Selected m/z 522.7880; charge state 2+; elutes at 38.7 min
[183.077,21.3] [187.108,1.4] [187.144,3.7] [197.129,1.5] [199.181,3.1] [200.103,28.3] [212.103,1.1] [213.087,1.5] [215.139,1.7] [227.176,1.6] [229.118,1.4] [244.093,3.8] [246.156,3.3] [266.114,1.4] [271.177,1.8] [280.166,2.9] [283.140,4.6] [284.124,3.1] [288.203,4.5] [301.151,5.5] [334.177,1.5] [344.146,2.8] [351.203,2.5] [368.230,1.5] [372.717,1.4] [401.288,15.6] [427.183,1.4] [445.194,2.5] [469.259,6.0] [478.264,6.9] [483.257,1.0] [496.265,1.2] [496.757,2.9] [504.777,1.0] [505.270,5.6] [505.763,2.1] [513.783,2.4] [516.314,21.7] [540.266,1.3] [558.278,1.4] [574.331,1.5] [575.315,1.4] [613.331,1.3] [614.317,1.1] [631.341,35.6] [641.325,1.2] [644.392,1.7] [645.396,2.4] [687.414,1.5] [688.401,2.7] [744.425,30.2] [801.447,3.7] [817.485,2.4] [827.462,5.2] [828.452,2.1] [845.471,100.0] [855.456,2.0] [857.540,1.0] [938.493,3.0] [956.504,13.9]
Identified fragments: {"845.471": "y7", "631.341": "y5", "744.425": "y6", "200.103": "b2", "516.314": "y4", "183.077": "b2-NH3", "401.288": "y3", "956.504": "y8-NH3", "478.264": "y8-H2O^2+", "301.151": "b3", "827.462": "y7-H2O", "283.140": "b3-H2O", "288.203": "y2", "187.144": "int(TL-CO)", "199.181": "int(LI-CO)", "284.124": "b3-NH3", "344.146": "int(LDD)", "445.194": "int(TLDD)", "513.783": "precursor-H2O^2+", "828.452": "y7-NH3", "271.177": "y2-NH3", "215.139": "int(TL)", "227.176": "int(LI)", "197.129": "int(TL-H2O)", "229.118": "int(LD)", "372.717": "y6^2+", "613.331": "y5-H2O", "614.317": "y5-NH3"}
Putative peptide: AQTLDDLIR
Reliability: secure, 99%
Alternatives: nothing close
Modified residues: none
Chemical formula: C44H77N13O16
Calculated monoisotopic mass: 1043.5611 Da
Mass error: +0.3 ppm
Matched intensity: 82%
Bonds covered: 6 of 8
Source protein: Thioredoxin 1 (trx1, Q8KEA4)
Taxon: Chlorobaculum tepidum
Precursor neutral mass: 1043.561 Da
Residues whose order the peaks leave open: A1-Q2, I8-R9

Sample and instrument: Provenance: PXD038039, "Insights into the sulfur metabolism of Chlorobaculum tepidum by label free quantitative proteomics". Derived from Chlorobaculum tepidum TLS. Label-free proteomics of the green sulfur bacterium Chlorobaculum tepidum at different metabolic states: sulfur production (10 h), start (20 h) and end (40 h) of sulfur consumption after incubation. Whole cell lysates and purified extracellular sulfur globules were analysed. Experimental condition: material: extracellular sulfur globules; time: 40 hours post incubation. Cleavage enzyme: trypsin. Fragmentation technique: HCD.